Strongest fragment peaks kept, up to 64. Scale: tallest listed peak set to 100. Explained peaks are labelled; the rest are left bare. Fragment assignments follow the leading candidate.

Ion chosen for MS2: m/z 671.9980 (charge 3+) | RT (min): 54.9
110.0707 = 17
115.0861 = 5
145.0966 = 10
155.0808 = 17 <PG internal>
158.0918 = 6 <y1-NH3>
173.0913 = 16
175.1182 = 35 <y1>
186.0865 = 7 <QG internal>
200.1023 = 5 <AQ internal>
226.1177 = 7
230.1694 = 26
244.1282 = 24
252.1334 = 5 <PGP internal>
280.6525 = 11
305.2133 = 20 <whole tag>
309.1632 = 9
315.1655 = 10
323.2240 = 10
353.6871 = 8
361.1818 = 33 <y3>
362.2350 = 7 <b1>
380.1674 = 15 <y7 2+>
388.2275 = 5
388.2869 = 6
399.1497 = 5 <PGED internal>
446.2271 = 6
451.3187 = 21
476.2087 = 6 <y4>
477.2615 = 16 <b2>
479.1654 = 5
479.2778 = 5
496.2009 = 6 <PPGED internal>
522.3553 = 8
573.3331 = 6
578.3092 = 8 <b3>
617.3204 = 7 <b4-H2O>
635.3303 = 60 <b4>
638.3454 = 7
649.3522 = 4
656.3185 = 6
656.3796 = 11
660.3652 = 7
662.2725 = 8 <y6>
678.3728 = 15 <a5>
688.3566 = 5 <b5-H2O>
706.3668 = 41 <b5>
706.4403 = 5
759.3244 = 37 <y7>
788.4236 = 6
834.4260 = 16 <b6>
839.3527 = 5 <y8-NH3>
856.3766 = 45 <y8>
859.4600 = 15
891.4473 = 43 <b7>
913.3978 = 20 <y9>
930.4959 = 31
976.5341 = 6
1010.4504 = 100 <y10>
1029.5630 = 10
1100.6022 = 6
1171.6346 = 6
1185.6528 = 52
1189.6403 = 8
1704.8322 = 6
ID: (+304.21)-GDTGAQGLPGPPGEDGER
Chance of being right: 99%
Alternative assignments: none
Mods: a TMTpro tag on the N-terminus | Elemental formula: C77[13C]7H133N23[15N]2O32 | Calculated monoisotopic mass: 2012.9724 Da | Precursor mass error: -0.1 ppm | Cleavages seen: 15 of 17

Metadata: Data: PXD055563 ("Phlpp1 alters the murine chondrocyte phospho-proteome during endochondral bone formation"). Source species: Mus musculus. Recorded for this sample: material: chondrocytes; extract: total protein (unenriched); fraction: 10. enzyme=trypsin. Instrument of acquisition: Orbitrap Fusion Lumos.